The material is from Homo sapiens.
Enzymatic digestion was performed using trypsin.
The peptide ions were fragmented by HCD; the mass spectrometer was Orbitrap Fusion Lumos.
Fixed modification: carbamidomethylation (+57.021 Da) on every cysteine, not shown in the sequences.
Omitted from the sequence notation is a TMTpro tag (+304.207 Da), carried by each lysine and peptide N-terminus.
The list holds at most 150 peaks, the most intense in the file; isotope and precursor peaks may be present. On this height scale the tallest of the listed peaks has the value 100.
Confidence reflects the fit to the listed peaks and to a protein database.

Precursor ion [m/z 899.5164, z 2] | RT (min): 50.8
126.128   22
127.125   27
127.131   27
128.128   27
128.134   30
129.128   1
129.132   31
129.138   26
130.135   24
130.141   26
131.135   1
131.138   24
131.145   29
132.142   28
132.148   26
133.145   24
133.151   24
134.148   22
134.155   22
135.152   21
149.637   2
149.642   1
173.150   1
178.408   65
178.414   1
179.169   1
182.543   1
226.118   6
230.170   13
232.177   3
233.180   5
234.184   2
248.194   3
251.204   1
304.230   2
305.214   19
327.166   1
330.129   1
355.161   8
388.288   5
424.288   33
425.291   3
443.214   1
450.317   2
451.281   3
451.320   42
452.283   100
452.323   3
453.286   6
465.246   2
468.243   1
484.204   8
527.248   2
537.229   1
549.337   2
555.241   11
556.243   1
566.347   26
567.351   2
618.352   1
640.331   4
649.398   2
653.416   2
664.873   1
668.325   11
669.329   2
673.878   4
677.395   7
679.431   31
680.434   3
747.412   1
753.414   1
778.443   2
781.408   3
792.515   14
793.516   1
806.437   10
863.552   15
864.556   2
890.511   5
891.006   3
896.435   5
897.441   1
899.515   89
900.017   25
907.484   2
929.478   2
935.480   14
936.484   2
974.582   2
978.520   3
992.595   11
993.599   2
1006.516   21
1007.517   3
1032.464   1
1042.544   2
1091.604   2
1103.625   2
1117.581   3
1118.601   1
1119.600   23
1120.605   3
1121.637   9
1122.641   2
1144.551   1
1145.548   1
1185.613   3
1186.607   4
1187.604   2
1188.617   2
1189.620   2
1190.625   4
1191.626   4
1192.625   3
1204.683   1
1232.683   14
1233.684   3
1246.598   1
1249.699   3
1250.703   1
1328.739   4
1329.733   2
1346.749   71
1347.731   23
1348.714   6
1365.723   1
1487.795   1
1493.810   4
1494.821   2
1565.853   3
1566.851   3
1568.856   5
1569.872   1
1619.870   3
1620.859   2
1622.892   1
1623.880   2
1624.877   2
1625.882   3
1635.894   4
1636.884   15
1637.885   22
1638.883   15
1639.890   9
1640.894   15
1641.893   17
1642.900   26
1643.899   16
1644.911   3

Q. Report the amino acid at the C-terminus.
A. Lysine, K.

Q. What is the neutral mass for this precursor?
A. From (m/z − 1.00728) × 2 we get 1797.018 Da.

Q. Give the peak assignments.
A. 451.320 y1, 566.347 y2, 679.431 y3, 792.515 y4, 863.552 y5, 992.595 y6, 1121.637 y7, 1249.699 y8, 1346.749 y9, 673.878 y9++, 452.283 b1, 549.337 b2, 677.395 b3, 806.437 b4, 935.480 b5, 1006.516 b6, 1119.600 b7, 1232.683 b8, 974.582 y6-H2O, 1103.625 y7-H2O, 1328.739 y9-H2O, 664.873 y9-H2O++, 424.288 a1, 649.398 a3, 778.443 a4, 907.484 a5, 978.520 a6, 1091.604 a7, 1204.683 a8, 890.511 p-H2O++, 899.515 p++, 226.118 int(PQ), 330.129 int(EEA), 355.161 int(PQE), 443.214 int(EEAI), 484.204 int(PQEE), 555.241 int(PQEEA), 668.325 int(PQEEAI), 305.214 tag ion, 126.128 reporter ion, 127.125 reporter ion, 127.131 reporter ion, 128.128 reporter ion, 128.134 reporter ion, 129.128 reporter ion, 129.132 reporter ion, 129.138 reporter ion, 130.135 reporter ion, 130.141 reporter ion, 131.135 reporter ion, 131.138 reporter ion, 131.145 reporter ion, 132.142 reporter ion, 132.148 reporter ion, 133.145 reporter ion, 133.151 reporter ion, 134.148 reporter ion, 134.155 reporter ion, 135.152 reporter ion, 425.291 a1 isotope, 452.323 y1 isotope, 453.286 b1 isotope, 556.243 int(PQEEA) isotope, 567.351 y2 isotope, 669.329 int(PQEEAI) isotope, 680.434 y3 isotope, 793.516 y4 isotope, 864.556 y5 isotope, 891.006 p-H2O++ isotope, 900.017 p++ isotope, 936.484 b5 isotope, 993.599 y6 isotope, 1007.517 b6 isotope, 1120.605 b7 isotope, 1122.641 y7 isotope, 1233.684 b8 isotope, 1250.703 y8 isotope, 1329.733 y9-H2O isotope

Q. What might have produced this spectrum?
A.
  FPQEEAIIDK | secure, 99%

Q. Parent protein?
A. All-trans-retinol 13,14-reductase (RETSAT, Q6NUM9), residues 184 to 193.

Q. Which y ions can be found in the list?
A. y1, y2, y3, y4, y5, y6, y7, y8 and y9.

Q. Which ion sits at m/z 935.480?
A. The signal at m/z 935.480 corresponds to b5, namely the first 5 residues (FPQEE), charge 1+.

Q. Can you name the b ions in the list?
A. b1, b2, b3, b4, b5, b6, b7 and b8.